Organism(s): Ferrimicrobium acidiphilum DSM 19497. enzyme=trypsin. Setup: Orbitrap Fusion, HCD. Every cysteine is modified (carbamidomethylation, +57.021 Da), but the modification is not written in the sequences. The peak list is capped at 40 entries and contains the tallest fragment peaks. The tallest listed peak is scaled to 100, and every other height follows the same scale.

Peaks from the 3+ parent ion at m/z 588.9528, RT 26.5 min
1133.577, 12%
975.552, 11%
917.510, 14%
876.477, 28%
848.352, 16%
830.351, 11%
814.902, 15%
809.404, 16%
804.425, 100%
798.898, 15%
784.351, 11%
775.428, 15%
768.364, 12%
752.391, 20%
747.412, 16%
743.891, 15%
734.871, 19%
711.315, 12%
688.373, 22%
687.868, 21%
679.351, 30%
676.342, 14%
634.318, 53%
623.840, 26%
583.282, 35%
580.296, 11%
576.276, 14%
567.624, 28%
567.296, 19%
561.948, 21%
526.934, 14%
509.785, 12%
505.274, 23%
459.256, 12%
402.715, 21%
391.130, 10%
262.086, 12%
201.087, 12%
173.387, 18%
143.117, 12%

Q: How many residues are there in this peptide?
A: 15 amino acid residues.

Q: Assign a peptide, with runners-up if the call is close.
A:
  M[Oxidation]NQ[Deamidated]QLDTLGIEDSKR (98%)

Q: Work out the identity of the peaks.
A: 262.086 is b2, 391.130 is b3, 402.715 is y7++, 459.256 is y8++, 505.274 is y4, 509.785 is y9++, 567.296 is y10++, 567.624 is prec-CH4SO+++, 583.282 is prec-NH3+++, 623.840 is y11++, 634.318 is y5, 679.351 is y12-NH3++, 687.868 is y12++, 688.373 is y12++ isotope, 747.412 is y6, 752.391 is y13++, 784.351 is b7-CH4SO, 804.425 is y7, 809.404 is y14++, 848.352 is b7, 917.510 is y8, 1133.577 is y10

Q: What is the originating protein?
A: Polyribonucleotide nucleotidyltransferase (pnp, A0A0D8FYI0), residues 382 to 396.